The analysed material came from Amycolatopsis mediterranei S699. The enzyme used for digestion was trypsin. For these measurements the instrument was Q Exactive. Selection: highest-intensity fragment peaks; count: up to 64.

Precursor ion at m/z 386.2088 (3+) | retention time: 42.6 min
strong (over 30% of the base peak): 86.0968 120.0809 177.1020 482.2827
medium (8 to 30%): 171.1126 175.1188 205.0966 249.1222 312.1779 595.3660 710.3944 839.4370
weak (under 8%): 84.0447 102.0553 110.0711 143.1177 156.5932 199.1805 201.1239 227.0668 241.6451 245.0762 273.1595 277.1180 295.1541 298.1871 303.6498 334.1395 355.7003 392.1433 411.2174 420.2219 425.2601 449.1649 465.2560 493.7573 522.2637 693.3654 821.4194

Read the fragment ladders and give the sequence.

The 3+ precursor ion, m/z 386.2088, has neutral mass 1155.605 Da.

y series, read from the C-terminus, starting from water plus a proton (19.018):
y1 175.1188: +156.1010 = R
y2 312.1779: +137.0591 = H
y3 425.2601: +113.0822 = L/I
y4 482.2827: +57.0226 = G
y5 595.3660: +113.0833 = L/I
y6 710.3944: +115.0284 = D
y7 839.4370: +129.0426 = E
From: last y ion; to: whole peptide (MH+); difference: 317.17 = an open gap

Combined: [317.17 Da]EDLGLHR. These steps give only the mass of each gap. L is written for L/I.

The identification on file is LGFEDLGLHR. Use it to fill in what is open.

Gap 317.17 -> LGF (317.174)
Total: 1155.604 Da calculated, 1155.605 Da from the precursor.

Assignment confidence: very high
Fragment ions: imm. L/I at 86.10 | imm. F at 120.08 | internal-GF-CO at 177.10 | y4 at 482.28 | y6 at 710.39 | y5 at 595.37 | y7 at 839.44 | internal-GF at 205.10 | y1 at 175.12 | y2 at 312.18 | internal-FE-CO at 249.12 | b2 at 171.11 | a2 at 143.12 | internal-FED at 392.14 | y3 at 425.26 | y7-H2O 2+ at 411.22 | y5 2+ at 298.19 | internal-FE at 277.12 | imm. E at 102.06 | internal-ED at 245.08 | y7-H2O at 821.42 | y7 2+ at 420.22 | internal-GFED at 449.16 | y6 2+ at 355.70 | imm. E-H2O at 84.04 | y4 2+ at 241.65 | y4-NH3 at 465.26 | y8 2+ at 493.76 | internal-GFE at 334.14 | y9 2+ at 522.26 | internal-ED-H2O at 227.07 | y2-NH3 at 295.15 | imm. H at 110.07 | y6-NH3 at 693.37 | y2 2+ at 156.59